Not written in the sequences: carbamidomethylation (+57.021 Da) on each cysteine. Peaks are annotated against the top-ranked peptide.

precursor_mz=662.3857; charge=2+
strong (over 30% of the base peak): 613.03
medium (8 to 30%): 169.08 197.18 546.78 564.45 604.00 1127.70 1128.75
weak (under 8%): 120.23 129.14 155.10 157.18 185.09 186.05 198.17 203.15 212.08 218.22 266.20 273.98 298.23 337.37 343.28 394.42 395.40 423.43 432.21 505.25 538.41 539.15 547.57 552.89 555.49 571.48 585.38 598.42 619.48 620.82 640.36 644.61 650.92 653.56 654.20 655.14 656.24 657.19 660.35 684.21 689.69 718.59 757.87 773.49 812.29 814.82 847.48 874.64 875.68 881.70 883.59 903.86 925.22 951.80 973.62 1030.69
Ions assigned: 773.49 = y7; 874.64 = y8; 973.62 = y9; 1030.69 = y10; 1127.70 = y11; 564.45 = y11^2; 613.03 = y12^2; 197.18 = b2; 157.18 = y1-18; 598.42 = y5-17; 604.00 = y12-18^2; 432.21 = b5-18; 169.08 = a2; 266.20 = a3; 1128.75 = y11+i
Peptide matches:
1. VPPGVTGTIVEVR: very strong
Mods: none
Theoretical neutral mass: 1322.7558 Da
Mass error: +0.8 ppm
Bonds covered: 6 of 12
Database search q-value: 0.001
Protein match: DNA-directed RNA polymerase subunit beta (rpoB, A9W8N8)
Protein positions: 927-939
Neutral mass: 1322.757 Da
Order not fixed by the main ion series: G7-R13

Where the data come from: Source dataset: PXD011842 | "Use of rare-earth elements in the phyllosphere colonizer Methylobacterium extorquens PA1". The sample was prepared from Methylorubrum extorquens PA1. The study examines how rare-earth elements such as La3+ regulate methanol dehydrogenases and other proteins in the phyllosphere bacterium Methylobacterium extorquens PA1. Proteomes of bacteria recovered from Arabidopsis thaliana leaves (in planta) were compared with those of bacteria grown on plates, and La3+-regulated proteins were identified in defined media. Sample conditions: strain: PA1; material: bacterial cells; setting: in planta (Arabidopsis thaliana phyllosphere). The sample was digested using trypsin. Mass spectrometer: Orbitrap Fusion. Fragmentation method: HCD. MS2 resolution: low (0.5 m/z tolerance).